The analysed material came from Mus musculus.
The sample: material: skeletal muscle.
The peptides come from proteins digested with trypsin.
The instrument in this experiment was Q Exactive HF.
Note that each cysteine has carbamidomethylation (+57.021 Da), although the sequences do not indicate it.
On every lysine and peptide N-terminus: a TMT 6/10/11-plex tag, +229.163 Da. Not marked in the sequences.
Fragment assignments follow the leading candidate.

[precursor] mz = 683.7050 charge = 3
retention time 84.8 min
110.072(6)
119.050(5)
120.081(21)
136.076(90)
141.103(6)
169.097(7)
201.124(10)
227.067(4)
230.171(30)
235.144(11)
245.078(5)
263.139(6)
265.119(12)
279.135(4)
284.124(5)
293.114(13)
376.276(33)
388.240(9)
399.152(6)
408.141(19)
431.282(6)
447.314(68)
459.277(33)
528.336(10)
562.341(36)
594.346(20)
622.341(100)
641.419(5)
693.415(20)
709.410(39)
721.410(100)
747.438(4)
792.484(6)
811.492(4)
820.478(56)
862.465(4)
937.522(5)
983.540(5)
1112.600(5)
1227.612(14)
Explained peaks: 376.28: y1+ | 447.31: y2+ | 562.34: y3+ | 709.41: y4+ | 937.52: y6+ | 388.24: b2+ | 459.28: b3+ | 622.34: b4+ | 721.41: b5+ | 820.48: b6+ | 983.54: b7+ | 1227.61: b9+ | 431.28: a3+ | 594.35: a4+ | 693.42: a5+ | 792.48: a6+ | 227.07: internal-ED-H2O | 235.14: internal-YV-CO | 245.08: internal-ED | 263.14: internal-YV | 265.12: internal-YE-CO | 293.11: internal-YE | 408.14: internal-YED | 120.08: Imm-F | 136.08: Imm-Y | 230.17: intact tag
Best match: GTAYVVYEDIFDAK (99%)
Mods: only the fixed ones
Elemental formula: C90[13C]8H147N17[15N]2O28
Precursor error: +2.9 ppm
Bonds covered: 12 of 13
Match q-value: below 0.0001
Protein match: Splicing factor 3B subunit 6 (Sf3b6, P59708)
Location: 58-71
Measured neutral mass: 2048.093 Da